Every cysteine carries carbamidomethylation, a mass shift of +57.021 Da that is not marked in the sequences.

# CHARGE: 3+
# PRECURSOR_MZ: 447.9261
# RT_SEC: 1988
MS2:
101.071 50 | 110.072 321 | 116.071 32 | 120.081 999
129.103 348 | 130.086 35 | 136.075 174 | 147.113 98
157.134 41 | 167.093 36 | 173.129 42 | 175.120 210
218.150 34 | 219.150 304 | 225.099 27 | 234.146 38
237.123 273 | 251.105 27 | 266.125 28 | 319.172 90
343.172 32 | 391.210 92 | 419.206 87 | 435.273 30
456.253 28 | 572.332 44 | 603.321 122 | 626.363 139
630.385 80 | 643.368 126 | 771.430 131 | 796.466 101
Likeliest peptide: ARDLVALGVQGSR
Conf.: 99%
Formula: C56H100N20O18; Calculated monoisotopic mass: 1340.7524 Da; Mass error: +3.0 ppm; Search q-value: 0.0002; Measured neutral mass: 1340.756 Da; Residues the ladder does not order: A1-D3, V5-A6, V9-Q10, G11-S12
Peak labels:
- 175.120: y1+
- 319.172: y3+
- 603.321: y6+
- 343.172: b3+
- 456.253: b4+
- 626.363: b6+
- 796.466: b8+
- 101.071: Imm-Q

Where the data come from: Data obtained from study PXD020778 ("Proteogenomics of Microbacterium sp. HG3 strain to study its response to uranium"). Organism of origin: Microbacterium sp. The sample: strain: HG3. Enzyme used for proteolysis: trypsin. MS instrument: Q Exactive HF.